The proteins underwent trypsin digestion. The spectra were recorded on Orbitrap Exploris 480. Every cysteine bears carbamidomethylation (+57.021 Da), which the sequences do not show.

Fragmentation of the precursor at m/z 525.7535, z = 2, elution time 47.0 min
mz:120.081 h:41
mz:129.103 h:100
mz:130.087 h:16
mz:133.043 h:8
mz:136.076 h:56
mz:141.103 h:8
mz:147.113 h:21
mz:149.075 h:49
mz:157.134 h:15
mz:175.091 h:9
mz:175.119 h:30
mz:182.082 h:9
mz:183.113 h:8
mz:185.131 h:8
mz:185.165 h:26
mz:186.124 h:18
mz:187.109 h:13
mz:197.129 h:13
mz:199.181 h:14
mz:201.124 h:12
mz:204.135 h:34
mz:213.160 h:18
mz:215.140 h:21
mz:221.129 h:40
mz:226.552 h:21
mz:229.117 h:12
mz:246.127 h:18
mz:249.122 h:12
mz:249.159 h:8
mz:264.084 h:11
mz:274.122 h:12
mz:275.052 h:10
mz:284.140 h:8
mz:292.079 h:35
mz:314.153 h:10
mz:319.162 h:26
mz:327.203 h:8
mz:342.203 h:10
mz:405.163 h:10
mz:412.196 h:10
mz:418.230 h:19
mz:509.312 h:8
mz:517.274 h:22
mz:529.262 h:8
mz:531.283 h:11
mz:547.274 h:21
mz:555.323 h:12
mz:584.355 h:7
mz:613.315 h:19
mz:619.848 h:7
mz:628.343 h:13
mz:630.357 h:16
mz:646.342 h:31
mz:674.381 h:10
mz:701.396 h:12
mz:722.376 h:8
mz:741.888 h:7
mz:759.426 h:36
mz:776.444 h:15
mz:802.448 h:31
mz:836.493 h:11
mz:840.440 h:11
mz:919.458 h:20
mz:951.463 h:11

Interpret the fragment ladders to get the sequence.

With m/z 525.7535 and charge 2+, the precursor has a neutral mass of 1049.492 Da.

Starting from water plus a proton (19.018), the y series reads from the C-terminus:
y1 147.113: +128.095 = K
y2 204.135: +57.022 = G
y3 319.162: +115.027 = D
y4 418.230: +99.068 = V
y5 547.274: +129.044 = E
y6 646.342: +99.068 = V
y7 759.426: +113.084 = L/I
y8 919.458: +160.032 = C(+57.02)
Intact peptide (MH+) less the final y ion: 131.04 = M

b series, read from the N-terminus, beginning at a proton (1.007):
b2 292.079: +291.072 = a gap that fits C(+57.02) + M (order open)
b3 405.163: +113.084 = L/I

The spectrum is assigned to MCLVEVDGK, calculated mass 1049.489 Da. The masses do not tell L from I, so that choice is not read from the ladders.

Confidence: 99%
Identified fragments:
ion	m/z
y1	147.113
y2	204.135
y3	319.162
y4	418.230
y5	547.274
y6	646.342
y7	759.426
y8	919.458
b2	292.079
b3	405.163
y1-H2O	129.103
y1-NH3	130.087
y2-H2O	186.124
y2-NH3	187.109
y5-H2O	529.262
a2	264.084
int(LVE)	342.203
imm(C(cam))	133.043